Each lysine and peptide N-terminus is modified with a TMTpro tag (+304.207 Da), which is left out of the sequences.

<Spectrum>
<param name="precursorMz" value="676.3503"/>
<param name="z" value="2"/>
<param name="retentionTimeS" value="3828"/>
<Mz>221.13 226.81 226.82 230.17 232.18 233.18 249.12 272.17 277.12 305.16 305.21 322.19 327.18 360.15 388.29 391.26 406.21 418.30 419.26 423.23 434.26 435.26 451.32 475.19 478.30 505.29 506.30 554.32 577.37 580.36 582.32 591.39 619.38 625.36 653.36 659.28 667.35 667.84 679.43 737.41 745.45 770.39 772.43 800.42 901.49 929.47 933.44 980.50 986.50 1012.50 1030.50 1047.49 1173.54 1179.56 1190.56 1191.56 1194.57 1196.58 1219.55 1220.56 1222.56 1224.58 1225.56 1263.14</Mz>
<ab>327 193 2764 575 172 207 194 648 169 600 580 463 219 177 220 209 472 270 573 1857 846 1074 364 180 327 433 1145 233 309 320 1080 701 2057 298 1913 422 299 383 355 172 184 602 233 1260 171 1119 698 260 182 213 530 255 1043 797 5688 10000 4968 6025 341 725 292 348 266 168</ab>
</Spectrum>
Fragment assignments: 322.19 [y2 +FR]; 423.23 [y3 +T]; 770.39 [y6 +AFE]; 933.44 [y7 +Y]; 419.26 [b1 +N]; 582.32 [b2 +Y]; 653.36 [b3 +A]; 800.42 [b4 +F]; 929.47 [b5 +E]; 305.16 [y2-NH3]; 406.21 [y3-NH3]; 1012.50 [b6-H2O]; 391.26 [a1]; 554.32 [a2]; 625.36 [a3]; 772.43 [a4]; 667.35 [parent-H2O++]; 667.84 [parent-NH3++]; 305.21 [tag ion]
Hits: {"NYAFETFR": 0.99}
PTMs: only the fixed ones
Chemical formula: C57[13C]7H91N13[15N]2O17
Taxon: Bdellovibrio bacteriovorus
Stretches of unproven order: F7-R8

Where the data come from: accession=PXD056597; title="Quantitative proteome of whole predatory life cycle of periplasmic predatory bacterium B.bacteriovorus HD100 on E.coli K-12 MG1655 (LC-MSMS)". Species sampled: Bdellovibrio bacteriovorus HD100. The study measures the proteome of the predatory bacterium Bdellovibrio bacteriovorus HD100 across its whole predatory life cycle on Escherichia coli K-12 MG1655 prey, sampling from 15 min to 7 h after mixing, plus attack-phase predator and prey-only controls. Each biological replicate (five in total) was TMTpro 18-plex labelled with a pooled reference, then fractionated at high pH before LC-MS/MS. Recorded for this sample: strain: HD100 and K-12 MG1655; material: cell pellet; genotype: wild type; medium: Ca/HEPES buffer. Protease for the digest: trypsin. What were the spectra measured on? Orbitrap Fusion Lumos.